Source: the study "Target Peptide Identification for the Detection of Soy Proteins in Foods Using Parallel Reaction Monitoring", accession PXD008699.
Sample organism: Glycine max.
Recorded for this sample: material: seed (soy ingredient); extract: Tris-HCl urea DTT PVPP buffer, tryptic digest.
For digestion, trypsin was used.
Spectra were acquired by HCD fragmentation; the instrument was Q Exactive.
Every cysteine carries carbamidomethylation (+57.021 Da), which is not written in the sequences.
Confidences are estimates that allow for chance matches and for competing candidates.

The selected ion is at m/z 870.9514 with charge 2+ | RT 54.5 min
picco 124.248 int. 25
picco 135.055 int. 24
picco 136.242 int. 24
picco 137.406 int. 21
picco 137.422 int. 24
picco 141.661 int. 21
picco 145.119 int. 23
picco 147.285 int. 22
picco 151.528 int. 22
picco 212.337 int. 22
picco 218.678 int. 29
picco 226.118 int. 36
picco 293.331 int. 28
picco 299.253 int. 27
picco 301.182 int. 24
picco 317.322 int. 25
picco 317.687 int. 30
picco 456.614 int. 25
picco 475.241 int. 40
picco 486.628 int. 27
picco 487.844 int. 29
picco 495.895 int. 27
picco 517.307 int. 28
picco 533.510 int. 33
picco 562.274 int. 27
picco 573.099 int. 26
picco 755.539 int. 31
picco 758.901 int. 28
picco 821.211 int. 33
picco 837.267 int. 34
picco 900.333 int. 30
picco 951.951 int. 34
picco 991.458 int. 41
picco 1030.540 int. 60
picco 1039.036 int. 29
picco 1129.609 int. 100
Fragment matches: 475.241 -> y(4), 562.274 -> y(5) +S, 1030.540 -> y(9), 1129.609 -> y(10) +V
Matches:
  SGPQELVQQVLSGGWR - 90%
Modified residues: none | Formula: C76H121N23O24 | Calculated monoisotopic mass: 1739.8955 Da | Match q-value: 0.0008 | Observed mass: 1739.888 Da | Stretches of unproven order: S1-L6, Q8-L11, G13-R16